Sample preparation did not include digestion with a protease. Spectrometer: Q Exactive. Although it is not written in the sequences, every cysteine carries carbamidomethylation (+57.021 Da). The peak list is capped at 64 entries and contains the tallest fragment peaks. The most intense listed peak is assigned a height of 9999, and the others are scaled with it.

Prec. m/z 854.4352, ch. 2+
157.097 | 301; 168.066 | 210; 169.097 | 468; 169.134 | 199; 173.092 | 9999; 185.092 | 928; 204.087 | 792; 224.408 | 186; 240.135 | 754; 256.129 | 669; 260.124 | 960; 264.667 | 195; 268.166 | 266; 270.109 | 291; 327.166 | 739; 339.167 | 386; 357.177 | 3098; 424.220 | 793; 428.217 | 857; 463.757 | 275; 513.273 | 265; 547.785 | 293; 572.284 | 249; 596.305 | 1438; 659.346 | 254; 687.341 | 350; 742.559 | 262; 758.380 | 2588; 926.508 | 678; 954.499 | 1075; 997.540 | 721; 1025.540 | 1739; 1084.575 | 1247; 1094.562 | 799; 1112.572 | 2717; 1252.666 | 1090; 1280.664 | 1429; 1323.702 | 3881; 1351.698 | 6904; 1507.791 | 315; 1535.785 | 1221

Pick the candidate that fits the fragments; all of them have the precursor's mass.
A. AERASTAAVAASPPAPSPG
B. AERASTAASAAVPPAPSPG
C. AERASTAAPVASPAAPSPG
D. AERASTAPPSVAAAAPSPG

Option C, AERASTAAPVASPAAPSPG.

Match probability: 90%
Alternatives: AEARSTAAPVASPAAPSPG (10%)
Marked peaks for the first candidate: 173.09 y2, 1351.70 b15, 1323.70 a15, 357.18 y4, 1112.57 b12, 758.38 b8, 1025.54 b11, 596.31 y7, 1280.66 b14, 1084.58 a12, 1535.79 b17, 1252.67 a14, 954.50 b10, 260.12 y3, 185.09 SP internal, 1094.56 b12-H2O, 424.22 PAAPS internal, 240.14 AAP internal, 327.17 ASPA internal, 997.54 a11, 926.51 a10, 256.13 ASP internal, 169.10 AP internal, 339.17 y4-H2O, 687.34 b7, 1507.79 y17, 157.10 SP-CO internal, 547.79 b12-H2O++, 268.17 APV internal, 513.27 b11++, 659.35 a7